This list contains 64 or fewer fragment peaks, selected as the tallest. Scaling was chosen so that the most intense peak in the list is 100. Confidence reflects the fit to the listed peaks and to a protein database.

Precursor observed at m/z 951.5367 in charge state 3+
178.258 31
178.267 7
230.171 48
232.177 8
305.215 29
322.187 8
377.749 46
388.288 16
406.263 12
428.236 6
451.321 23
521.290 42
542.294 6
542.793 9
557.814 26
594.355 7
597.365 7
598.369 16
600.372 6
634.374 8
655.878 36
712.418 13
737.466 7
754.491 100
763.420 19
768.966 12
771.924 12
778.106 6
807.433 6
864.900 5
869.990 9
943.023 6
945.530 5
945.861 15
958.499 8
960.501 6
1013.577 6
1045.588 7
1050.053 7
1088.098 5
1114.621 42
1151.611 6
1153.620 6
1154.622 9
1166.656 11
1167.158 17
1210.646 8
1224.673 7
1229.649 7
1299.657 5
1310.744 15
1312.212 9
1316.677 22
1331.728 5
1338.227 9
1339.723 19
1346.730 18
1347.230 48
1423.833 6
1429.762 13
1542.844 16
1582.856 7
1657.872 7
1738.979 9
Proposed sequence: (tmtpro)-TDLEK(tmtpro)DIISDTSGDFRK(tmtpro)
Reliability: almost certain
Close rivals: none
Modified residues: a TMTpro tag on the N-terminus, a TMTpro tag on K5 and a TMTpro tag on K17
Elemental formula: C106[13C]21H209N25[15N]6O41
Matched intensity: 64%
Cleavages seen: 13 of 16
Protein: Annexin A2 (Anxa2, P07356)
Observed mass: 2851.588 Da
Order taken from the database: S12-D14, F15-R16
Marked peaks: 305.215 [whole tag], 377.749 [y3++], 406.263 [b1], 451.321 [y1], 521.290 [b2], 557.814 [y7++], 598.369 [b5++], 634.374 [b3], 655.878 [b6++], 712.418 [b7++], 737.466 [y3-NH3], 754.491 [y3], 763.420 [b4], 768.966 [b8++], 771.924 [y11++], 778.106 [y15+++], 869.990 [b10++], 945.530 [precursor-H2O+++], 945.861 [precursor-NH3+++], 1013.577 [y6], 1045.588 [y13++], 1050.053 [b14++], 1114.621 [y7], 1166.656 [y15++], 1167.158 [y15++ isotope], 1229.649 [y8], 1299.657 [y9-NH3], 1310.744 [b6], 1316.677 [y9], 1423.833 [b7], 1429.762 [y10], 1542.844 [y11], 1657.872 [y12], 1738.979 [b10]

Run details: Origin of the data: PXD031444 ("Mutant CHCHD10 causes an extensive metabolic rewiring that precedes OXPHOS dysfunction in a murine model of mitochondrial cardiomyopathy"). The sample comes from Mus musculus. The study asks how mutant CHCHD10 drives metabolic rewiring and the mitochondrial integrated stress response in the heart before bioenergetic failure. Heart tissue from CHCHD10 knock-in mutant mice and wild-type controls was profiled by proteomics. Sample conditions: material: heart. The digestion used trypsin. Peptides were fragmented with HCD and the spectra were recorded on Orbitrap Fusion Lumos.